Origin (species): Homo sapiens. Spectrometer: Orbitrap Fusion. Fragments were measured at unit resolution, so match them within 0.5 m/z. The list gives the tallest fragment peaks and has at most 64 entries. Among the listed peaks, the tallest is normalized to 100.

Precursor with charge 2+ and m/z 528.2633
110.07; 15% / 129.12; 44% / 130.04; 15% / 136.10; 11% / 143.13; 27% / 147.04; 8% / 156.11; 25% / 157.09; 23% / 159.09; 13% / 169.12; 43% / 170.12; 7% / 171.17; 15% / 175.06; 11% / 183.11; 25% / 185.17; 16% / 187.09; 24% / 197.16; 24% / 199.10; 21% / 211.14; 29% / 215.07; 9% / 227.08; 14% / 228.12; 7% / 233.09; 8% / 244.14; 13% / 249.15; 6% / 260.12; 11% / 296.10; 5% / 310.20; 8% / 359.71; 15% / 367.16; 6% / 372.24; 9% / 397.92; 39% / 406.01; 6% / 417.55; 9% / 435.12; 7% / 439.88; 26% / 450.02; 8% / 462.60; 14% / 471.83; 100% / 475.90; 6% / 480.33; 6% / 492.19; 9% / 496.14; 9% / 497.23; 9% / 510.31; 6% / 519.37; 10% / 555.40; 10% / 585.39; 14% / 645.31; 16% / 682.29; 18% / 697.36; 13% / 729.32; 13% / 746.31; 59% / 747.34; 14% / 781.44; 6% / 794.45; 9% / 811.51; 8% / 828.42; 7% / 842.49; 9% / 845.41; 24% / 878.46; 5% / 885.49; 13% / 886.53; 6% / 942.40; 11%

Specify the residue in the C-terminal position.
K, that is, lysine.

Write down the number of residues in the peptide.
8 amino acid residues.

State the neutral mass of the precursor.
A neutral mass of 1054.512 Da follows from (m/z − 1.00728) × 2.

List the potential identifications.
IPY[Phospho]DQVLK [0.99]

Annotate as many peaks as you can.
471.83	y7^2
129.12	y1-18
211.14	b2
183.11	a2
845.41	y6
585.39	y5-17
697.36	b5
260.12	y2
942.40	y7
519.37	precursor-18^2
147.04	y1
828.42	y6-17

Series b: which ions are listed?
b2 and b5.